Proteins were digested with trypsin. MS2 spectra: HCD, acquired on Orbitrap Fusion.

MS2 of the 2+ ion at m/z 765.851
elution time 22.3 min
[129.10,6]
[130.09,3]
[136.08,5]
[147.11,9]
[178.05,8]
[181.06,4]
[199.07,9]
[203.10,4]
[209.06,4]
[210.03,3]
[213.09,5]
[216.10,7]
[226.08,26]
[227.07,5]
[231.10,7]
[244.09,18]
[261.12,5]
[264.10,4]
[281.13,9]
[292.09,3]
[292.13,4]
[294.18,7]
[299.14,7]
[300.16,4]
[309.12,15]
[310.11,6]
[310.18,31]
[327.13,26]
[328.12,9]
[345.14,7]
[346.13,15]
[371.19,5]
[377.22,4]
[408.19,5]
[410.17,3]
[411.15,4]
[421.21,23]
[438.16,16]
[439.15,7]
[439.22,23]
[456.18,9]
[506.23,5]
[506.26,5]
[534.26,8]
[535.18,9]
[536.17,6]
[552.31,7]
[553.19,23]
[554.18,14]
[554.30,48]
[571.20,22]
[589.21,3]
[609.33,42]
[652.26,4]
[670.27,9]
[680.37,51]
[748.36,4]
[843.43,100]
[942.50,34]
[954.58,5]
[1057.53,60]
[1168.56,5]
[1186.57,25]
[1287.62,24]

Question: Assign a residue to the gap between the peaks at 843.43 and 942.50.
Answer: The interval measures 99.07 and matches valine (V), residue mass 99.07.

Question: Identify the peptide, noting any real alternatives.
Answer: ENTEDVYAGIEYK
Certainty: 0.99

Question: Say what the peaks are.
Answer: 129.10 = y1-18 | 130.09 = y1-17 | 136.08 = immonium Y | 147.11 = y1 | 203.10 = internal TE-28 | 213.09 = internal TE-18 | 216.10 = a2 | 226.08 = b2-18 | 227.07 = b2-17 | 231.10 = internal TE | 244.09 = b2 | 292.13 = internal YAG | 300.16 = internal GIE | 310.18 = y2 | 327.13 = b3-18 | 328.12 = b3-17 | 345.14 = b3 | 346.13 = internal TED | 371.19 = internal AGIE | 421.21 = y3-18 | 439.22 = y3 | 456.18 = b4-18 | 552.31 = y4 | 571.20 = b5-18 | 589.21 = b5 | 609.33 = y5 | 670.27 = b6-18 | 680.37 = y6 | 843.43 = y7 | 942.50 = y8 | 1057.53 = y9 | 1168.56 = y10-18 | 1186.57 = y10 | 1287.62 = y11

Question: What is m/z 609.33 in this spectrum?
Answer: Ion: y5. m/z: 609.33. Corresponds to the last 5 residues (GIEYK), charge 1+.

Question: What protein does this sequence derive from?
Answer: Isocitrate dehydrogenase [NADP] (icdA, Q1Q2X7, Kuenenia stuttgartiensis), residues 162 to 174.

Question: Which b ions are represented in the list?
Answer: b2, b3 and b5.